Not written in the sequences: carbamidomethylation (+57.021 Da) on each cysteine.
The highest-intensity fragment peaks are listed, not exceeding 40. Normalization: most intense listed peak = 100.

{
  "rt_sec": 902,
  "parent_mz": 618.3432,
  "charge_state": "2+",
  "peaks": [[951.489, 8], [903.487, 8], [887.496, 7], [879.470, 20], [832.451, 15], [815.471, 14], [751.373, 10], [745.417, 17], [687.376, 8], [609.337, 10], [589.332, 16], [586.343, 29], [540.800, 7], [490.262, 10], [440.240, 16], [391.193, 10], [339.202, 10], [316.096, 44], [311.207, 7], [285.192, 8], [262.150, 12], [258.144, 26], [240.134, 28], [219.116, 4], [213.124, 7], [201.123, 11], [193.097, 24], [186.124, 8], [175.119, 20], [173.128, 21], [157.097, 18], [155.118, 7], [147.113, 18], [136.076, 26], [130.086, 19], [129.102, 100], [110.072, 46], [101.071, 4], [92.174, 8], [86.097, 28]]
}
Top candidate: GVTVGAM[Oxidation]TSLRK, highly likely
Mods: oxidation on M7
Formula: C51H94N16O17S
Precursor error: +1.2 ppm
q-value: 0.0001
Protein match: Large ribosomal subunit protein uL10 (rplJ, B6ENR5)
Residues: 32-43
Neutral mass: 1234.672 Da
Stretches of unproven order: G1-V2, G5-R11
Peak annotations: 147.113: y1; 879.470: y8; 440.240: y8^2; 157.097: b2; 258.144: b3; 130.086: y1-17; 815.471: y8-64; 240.134: b3-18; 339.202: b4-18; 129.102: a2; 586.343: prec-64^2; 609.337: prec-18^2; 173.128: internal VT-28; 201.123: internal VT; 86.097: Imm-L/I

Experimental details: Derived from Aliivibrio salmonicida LFI1238. Conditions of this sample: strain: LFI1238; medium: minimal medium with 1% beta-chitin as sole carbon source; time: mid-exponential phase. enzyme=trypsin. Recorded with HCD fragmentation (instrument: Q Exactive).